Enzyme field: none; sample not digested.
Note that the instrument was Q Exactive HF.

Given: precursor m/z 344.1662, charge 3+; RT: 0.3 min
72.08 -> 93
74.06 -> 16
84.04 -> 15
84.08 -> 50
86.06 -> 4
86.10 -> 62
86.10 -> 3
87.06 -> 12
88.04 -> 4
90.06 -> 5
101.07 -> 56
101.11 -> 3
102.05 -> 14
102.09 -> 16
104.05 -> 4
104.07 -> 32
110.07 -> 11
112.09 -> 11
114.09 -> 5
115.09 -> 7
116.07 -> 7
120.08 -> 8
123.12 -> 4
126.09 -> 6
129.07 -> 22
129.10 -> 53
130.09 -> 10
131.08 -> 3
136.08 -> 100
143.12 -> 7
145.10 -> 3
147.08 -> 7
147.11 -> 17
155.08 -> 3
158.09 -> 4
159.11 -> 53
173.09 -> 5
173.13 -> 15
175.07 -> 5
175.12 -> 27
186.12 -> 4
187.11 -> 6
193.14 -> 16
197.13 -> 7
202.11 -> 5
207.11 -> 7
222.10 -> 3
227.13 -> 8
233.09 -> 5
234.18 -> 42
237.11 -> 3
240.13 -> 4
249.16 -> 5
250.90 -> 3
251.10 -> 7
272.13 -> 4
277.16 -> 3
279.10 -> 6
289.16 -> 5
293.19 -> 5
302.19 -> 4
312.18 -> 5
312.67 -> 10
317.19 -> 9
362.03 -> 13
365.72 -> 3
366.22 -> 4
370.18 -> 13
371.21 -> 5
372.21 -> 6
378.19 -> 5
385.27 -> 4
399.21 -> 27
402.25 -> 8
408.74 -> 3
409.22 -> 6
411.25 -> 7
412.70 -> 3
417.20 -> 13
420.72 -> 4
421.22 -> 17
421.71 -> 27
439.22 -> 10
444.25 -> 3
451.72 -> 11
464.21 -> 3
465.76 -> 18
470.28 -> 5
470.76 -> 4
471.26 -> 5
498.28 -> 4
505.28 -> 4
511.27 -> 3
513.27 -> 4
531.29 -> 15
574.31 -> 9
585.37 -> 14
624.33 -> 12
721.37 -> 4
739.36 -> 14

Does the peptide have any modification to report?
No, none to report.

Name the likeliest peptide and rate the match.
GAYDGKYEK (confidence 95%)

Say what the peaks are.
147.11: y1, 74.06: y1^2, 439.22: y3, 624.33: y5, 312.67: y5^2, 739.36: y6, 370.18: y6^2, 451.72: y7^2, 129.07: b2, 129.10: y1-18, 130.09: y1-17, 101.07: a2, 464.21: int(YDGK), 84.04: Imm-E-18, 84.08: Imm-K-17, 88.04: Imm-D, 101.11: Imm-K, 102.05: Imm-E, 136.08: Imm-Y

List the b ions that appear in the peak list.
b2.

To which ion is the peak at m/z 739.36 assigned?
The annotation at m/z 739.36 is y6, which stands for the last 6 residues (DGKYEK), charge 1+.